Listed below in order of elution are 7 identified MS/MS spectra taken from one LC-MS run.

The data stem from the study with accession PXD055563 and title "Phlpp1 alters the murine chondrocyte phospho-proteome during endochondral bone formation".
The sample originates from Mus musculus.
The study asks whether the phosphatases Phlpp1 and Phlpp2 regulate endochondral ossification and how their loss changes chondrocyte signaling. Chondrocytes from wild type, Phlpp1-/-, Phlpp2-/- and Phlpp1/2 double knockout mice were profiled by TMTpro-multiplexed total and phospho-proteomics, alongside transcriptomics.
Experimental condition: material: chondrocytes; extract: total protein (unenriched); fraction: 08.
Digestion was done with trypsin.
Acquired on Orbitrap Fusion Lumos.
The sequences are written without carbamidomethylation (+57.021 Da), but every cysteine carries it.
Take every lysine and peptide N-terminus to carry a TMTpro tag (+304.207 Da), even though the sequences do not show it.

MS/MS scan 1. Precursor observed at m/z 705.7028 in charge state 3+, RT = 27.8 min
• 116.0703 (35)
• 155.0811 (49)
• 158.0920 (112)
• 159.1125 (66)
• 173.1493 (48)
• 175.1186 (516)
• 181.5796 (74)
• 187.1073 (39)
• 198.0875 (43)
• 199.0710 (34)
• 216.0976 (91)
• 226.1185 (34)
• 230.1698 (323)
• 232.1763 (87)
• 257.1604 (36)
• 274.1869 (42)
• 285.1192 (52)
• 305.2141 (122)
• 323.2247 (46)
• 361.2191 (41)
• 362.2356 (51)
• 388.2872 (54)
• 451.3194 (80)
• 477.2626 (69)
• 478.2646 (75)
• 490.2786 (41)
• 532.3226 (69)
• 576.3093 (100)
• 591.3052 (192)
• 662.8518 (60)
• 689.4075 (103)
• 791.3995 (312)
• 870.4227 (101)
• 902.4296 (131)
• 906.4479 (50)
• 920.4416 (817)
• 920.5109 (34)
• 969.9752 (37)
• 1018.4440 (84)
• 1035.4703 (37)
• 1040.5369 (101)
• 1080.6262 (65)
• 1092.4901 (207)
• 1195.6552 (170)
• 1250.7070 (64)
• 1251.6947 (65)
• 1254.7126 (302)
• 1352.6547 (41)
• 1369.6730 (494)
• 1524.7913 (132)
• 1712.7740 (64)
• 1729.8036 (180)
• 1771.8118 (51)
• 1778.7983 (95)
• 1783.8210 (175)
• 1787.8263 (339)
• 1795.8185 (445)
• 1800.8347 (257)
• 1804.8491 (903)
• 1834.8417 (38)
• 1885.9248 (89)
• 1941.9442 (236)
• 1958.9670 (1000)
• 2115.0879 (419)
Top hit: GNDKGDESQSQSVR
P(correct): 99%
Chemical formula: C73[13C]14H145N23[15N]4O33; Order not fixed by the main ion series: N2-D3, S8-Q9, S10-Q11
Marked peaks:
y1 175.12
y2 274.19
y3 361.22
y5 576.31
y7 791.40
y8 920.44
y9 1035.47
y10 1092.49
y11 1524.79
b1 362.24
b3 591.31
b5 1080.63
b6 1195.66
b7++ 662.85
y1-NH3 158.09
y2-NH3 257.16
y8-H2O 902.43
y9-NH3 1018.44
precursor 2115.09
tag ion 305.21

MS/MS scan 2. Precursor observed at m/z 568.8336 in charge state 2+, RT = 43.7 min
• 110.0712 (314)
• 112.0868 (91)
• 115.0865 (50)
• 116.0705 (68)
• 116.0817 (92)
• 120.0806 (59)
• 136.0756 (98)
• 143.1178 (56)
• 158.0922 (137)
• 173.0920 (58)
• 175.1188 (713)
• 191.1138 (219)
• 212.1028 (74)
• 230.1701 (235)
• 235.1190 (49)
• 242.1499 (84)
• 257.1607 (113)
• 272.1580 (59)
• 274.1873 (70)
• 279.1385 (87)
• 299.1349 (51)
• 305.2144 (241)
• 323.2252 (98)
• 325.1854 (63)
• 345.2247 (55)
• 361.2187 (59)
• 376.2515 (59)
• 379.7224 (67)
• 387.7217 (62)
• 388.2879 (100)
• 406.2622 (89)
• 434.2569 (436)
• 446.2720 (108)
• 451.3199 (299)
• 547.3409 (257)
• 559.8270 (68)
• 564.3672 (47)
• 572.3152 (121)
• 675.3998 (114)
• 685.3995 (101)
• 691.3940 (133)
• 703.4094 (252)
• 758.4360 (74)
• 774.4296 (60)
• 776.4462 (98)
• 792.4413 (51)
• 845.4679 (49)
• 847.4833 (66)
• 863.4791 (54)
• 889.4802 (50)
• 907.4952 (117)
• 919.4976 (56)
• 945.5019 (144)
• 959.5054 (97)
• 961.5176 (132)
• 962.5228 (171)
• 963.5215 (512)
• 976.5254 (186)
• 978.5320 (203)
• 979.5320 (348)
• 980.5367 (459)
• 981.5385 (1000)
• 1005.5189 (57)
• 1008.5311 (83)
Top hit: EIQTSVR
P(correct): 99%
Chemical formula: C42[13C]7H86N12[15N]2O16; Order not fixed by the main ion series: none
Marked peaks:
y1 175.12
y2 274.19
y3 361.22
y6 703.41
b1 434.26
b2 547.34
b3 675.40
b4 776.45
b5 863.48
y1-NH3 158.09
y2-NH3 257.16
y5-H2O 572.32
y6-H2O 685.40
b4-H2O 758.44
b5-H2O 845.47
a1 406.26
precursor-H2O++ 559.83
Imm-R-NH3 112.09
tag ion 305.21

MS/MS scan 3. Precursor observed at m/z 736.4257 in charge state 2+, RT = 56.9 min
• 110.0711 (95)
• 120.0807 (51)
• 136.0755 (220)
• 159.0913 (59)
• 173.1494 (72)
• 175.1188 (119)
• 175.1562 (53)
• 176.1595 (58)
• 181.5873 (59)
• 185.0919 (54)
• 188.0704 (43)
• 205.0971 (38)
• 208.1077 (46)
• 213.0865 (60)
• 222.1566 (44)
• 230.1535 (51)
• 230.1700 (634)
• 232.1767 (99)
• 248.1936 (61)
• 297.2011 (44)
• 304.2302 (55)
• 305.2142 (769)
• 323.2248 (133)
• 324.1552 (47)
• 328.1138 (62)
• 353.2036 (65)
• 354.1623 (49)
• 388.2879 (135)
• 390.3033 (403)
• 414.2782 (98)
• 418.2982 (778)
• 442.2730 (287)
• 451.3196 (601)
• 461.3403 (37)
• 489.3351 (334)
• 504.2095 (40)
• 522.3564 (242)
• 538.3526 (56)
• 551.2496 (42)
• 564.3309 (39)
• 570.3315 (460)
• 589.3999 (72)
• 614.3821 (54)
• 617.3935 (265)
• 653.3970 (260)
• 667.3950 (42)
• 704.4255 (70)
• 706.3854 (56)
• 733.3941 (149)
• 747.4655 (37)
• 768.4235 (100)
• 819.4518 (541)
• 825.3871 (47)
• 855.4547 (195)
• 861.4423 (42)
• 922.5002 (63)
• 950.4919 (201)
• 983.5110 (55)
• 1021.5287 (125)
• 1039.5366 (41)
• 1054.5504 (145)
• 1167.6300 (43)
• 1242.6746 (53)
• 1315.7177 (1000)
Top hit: LAQSDMAK
P(correct): 99%
Chemical formula: C51[13C]14H112N12[15N]4O19S; Order not fixed by the main ion series: none
Marked peaks:
y1 451.32
y2 522.36
y3 653.40
y4 768.42
y5 855.45
y6 983.51
y7 1054.55
b1 418.30
b2 489.34
b3 617.39
b4 704.43
b5 819.45
b6 950.49
b7 1021.53
a1 390.30
a2 461.34
a3 589.40
a6 922.50
tag ion 305.21

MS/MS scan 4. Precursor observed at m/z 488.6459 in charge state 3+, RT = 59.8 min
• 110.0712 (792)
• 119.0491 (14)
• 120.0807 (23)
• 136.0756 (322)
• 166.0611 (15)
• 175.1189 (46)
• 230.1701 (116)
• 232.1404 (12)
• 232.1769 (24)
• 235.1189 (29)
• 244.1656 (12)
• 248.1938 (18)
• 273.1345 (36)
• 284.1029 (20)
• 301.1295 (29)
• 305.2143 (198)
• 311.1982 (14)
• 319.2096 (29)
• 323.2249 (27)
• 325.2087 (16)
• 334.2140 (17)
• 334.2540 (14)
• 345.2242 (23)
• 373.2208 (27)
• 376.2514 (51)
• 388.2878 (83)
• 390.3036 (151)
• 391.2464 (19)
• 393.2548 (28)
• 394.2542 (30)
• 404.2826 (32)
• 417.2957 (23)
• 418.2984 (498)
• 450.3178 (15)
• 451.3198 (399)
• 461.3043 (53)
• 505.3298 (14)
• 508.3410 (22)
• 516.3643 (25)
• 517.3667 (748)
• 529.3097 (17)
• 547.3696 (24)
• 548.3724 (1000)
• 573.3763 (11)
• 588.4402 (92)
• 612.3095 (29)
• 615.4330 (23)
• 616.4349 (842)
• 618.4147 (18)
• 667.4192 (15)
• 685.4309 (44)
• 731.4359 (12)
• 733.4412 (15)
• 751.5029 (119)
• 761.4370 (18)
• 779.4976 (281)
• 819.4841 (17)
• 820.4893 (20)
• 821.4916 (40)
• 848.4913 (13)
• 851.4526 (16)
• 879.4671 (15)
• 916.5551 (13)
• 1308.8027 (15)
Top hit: IVVYHPK
P(correct): 99%
Chemical formula: C58[13C]14H116N12[15N]4O15; Order not fixed by the main ion series: none
Marked peaks:
y1 451.32
y2 548.37
y3 685.43
y4 848.49
b1 418.30
b2 517.37
b3 616.43
b4 779.50
b5 916.56
y3-H2O 667.42
a1 390.30
a3 588.44
a4 751.50
internal-HP 235.12
internal-YH-CO 273.13
internal-YH 301.13
Imm-H 110.07
Imm-Y 136.08
tag ion 305.21

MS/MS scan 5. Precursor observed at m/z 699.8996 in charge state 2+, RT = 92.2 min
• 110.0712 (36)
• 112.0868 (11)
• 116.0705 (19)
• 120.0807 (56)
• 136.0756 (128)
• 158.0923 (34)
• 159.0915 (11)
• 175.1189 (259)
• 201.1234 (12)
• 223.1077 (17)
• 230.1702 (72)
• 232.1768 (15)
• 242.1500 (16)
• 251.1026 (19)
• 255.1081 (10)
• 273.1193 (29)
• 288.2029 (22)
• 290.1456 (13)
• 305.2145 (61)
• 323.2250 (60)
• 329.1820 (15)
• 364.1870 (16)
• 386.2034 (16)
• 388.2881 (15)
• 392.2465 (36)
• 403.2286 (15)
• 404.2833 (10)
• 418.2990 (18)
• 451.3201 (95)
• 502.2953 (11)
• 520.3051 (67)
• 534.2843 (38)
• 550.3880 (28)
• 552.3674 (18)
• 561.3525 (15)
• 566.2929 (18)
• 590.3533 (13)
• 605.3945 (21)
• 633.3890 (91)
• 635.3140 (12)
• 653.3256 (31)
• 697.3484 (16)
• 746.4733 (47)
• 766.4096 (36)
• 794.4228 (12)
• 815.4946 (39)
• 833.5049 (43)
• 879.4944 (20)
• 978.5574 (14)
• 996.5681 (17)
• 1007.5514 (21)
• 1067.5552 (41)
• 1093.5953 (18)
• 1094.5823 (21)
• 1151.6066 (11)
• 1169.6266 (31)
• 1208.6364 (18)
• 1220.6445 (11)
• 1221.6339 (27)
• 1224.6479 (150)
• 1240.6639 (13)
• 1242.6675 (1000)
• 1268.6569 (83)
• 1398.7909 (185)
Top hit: SQLLSYIDR
P(correct): 99%
Chemical formula: C56[13C]7H104N14[15N]2O19; Order not fixed by the main ion series: none
Marked peaks:
y1 175.12
y2 290.15
y3 403.23
y4 566.29
y5 653.33
y6 766.41
y7 879.49
y8 1007.55
b1 392.25
b2 520.31
b3 633.39
b4 746.47
b5 833.50
b6 996.57
y1-NH3 158.09
y2-NH3 273.12
y3-NH3 386.20
y5-H2O 635.31
b2-H2O 502.30
b5-H2O 815.49
b6-H2O 978.56
a3 605.39
precursor 1398.79
internal-LSY 364.19
Imm-R-NH3 112.09
Imm-Y 136.08
tag ion 305.21

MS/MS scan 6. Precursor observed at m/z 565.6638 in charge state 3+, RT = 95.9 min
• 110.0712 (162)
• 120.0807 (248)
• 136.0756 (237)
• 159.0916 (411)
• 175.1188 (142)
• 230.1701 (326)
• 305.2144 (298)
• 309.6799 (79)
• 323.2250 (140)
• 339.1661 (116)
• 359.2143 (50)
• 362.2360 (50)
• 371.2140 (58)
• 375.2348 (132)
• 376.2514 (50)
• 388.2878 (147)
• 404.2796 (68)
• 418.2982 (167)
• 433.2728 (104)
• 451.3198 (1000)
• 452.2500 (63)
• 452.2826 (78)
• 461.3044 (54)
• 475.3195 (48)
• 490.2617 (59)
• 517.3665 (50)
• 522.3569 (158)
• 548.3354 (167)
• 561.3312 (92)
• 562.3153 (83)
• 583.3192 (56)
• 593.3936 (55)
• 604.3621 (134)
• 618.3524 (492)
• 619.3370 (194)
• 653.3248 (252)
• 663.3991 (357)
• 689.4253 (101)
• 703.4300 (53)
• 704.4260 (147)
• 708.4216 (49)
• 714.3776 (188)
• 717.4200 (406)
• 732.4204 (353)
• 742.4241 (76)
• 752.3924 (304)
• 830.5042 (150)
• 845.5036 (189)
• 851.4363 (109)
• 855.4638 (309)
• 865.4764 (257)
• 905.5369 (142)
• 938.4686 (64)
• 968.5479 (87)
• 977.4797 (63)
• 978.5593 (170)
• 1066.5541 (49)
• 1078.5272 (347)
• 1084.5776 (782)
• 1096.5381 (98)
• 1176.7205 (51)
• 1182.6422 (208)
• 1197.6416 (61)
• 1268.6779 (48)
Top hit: GAQGVILVYDVTR
P(correct): 99%
Chemical formula: C70[13C]7H128N18[15N]2O22; Order not fixed by the main ion series: V11-T12
Marked peaks:
y1 175.12
y3 375.23
y4 490.26
y5 653.32
y6 752.39
y7 865.48
y8 978.56
b1 362.24
b2 433.27
b3 561.33
b4 618.35
b5 717.42
b6 830.50
a5 689.43
Imm-Y 136.08
tag ion 305.21

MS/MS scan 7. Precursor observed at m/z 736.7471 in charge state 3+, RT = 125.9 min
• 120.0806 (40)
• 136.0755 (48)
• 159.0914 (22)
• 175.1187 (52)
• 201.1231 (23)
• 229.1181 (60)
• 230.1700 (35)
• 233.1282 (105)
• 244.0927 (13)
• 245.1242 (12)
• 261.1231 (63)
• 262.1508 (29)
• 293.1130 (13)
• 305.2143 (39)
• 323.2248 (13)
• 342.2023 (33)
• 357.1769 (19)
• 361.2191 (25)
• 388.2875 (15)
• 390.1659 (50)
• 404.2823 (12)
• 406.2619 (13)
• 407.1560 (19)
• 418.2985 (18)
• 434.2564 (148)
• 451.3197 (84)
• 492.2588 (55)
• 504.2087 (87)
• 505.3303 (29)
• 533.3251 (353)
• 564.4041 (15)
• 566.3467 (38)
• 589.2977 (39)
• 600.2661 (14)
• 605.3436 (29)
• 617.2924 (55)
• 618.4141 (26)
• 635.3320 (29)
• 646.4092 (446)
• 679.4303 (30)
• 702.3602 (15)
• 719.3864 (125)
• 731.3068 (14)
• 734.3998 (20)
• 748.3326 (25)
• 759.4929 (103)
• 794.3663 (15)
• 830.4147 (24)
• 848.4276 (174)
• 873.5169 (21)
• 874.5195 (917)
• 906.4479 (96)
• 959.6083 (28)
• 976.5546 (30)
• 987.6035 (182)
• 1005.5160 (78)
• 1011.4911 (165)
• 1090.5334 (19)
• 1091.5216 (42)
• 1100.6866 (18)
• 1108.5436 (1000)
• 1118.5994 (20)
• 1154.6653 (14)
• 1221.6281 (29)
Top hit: EVILDLIPYENIMVSR
P(correct): 99%
Chemical formula: C94[13C]7H167N21[15N]2O29S; Order not fixed by the main ion series: none
Marked peaks:
y1 175.12
y2 262.15
y3 361.22
y4 492.26
y5 605.34
y6 719.39
y7 848.43
y8 1011.49
y9 1108.54
y10 1221.63
b1 434.26
b2 533.33
b3 646.41
b4 759.49
b5 874.52
b6 987.60
b7 1100.69
y2-NH3 245.12
y6-NH3 702.36
y7-H2O 830.41
y9-H2O 1090.53
y9-NH3 1091.52
a1 406.26
a2 505.33
a3 618.41
a6 959.61
internal-LD-CO 201.12
internal-LD 229.12
internal-PY-CO 233.13
internal-EN 244.09
internal-PY 261.12
internal-YE 293.11
internal-ILD 342.20
internal-ENI 357.18
internal-PYE 390.17
internal-YEN 407.16
internal-PYEN 504.21
internal-PYENI 617.29
internal-PYENIM 748.33
Imm-Y 136.08
tag ion 305.21